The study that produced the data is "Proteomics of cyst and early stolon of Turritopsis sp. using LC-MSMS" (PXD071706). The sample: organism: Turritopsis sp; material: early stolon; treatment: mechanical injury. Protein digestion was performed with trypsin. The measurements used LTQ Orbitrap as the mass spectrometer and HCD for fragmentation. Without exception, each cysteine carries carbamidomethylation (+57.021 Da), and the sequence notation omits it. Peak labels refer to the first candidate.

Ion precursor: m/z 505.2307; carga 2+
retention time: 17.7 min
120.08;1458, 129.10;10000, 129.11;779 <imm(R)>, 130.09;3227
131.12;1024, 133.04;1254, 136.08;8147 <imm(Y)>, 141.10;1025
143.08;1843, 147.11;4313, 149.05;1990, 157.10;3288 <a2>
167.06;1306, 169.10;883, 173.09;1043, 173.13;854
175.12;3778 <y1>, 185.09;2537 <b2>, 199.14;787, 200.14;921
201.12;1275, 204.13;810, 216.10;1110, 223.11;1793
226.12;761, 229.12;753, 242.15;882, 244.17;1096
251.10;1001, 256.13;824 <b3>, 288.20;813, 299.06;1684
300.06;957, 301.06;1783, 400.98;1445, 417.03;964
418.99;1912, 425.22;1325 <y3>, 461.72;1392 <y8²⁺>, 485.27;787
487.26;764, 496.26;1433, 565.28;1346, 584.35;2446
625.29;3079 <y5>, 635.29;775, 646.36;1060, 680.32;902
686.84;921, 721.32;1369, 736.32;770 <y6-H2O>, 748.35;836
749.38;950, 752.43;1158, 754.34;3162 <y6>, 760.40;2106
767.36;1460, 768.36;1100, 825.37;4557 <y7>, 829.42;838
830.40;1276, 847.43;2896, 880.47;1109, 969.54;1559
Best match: SPAEAESYR
Estimated confidence: almost certain
Other candidates: none
Formula: C42H64N12O17
Theoretical neutral mass: 1008.4512 Da
Error: -4.3 ppm
Measured neutral mass: 1008.447 Da